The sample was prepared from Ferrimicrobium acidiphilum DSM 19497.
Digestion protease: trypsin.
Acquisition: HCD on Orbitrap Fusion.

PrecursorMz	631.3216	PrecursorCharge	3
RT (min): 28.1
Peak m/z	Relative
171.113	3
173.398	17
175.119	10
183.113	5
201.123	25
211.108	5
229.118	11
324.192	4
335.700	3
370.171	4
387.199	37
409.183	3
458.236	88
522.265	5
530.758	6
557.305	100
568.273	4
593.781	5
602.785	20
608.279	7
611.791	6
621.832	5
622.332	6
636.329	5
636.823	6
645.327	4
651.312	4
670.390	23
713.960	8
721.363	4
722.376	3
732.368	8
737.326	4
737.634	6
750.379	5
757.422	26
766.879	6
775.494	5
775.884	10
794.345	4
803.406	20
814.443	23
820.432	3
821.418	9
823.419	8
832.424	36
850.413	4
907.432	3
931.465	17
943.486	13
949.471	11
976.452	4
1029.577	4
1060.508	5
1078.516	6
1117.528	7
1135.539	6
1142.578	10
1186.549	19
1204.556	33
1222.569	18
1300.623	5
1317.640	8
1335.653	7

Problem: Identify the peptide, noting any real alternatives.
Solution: {"EVLGDHVAQQ[+0.9840]GSLVAPDR": "99%"}

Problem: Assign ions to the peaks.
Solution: 171.11 is internal LG, 175.12 is y1, 201.12 is a2, 211.11 is b2-H2O, 229.12 is b2, 324.19 is b3-H2O, 335.70 is y6++, 370.17 is y3-NH3, 387.20 is y3, 409.18 is internal GDHV, 458.24 is y4, 530.76 is b10-H2O++, 557.31 is y5, 568.27 is b11++, 602.79 is b12-H2O++, 611.79 is b12++, 651.31 is b6, 670.39 is y6, 732.37 is b7-H2O, 750.38 is b7, 757.42 is y7, 766.88 is y15-H2O++, 775.88 is y15++, 803.41 is b8-H2O, 814.44 is y8, 821.42 is b8, 823.42 is y16-H2O++, 832.42 is y16++, 850.41 is b17-H2O++, 931.47 is b9-H2O, 943.49 is y9, 949.47 is b9, 1060.51 is b10-H2O, 1078.52 is b10, 1117.53 is b11-H2O, 1135.54 is b11, 1142.58 is y11, 1204.56 is b12-H2O, 1222.57 is b12, 1317.64 is b13-H2O, 1335.65 is b13

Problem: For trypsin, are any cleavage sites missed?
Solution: Zero missed sites.

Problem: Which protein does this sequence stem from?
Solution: Alanine--tRNA ligase (alaS, A0A0D8FXD1), residues 562 to 579.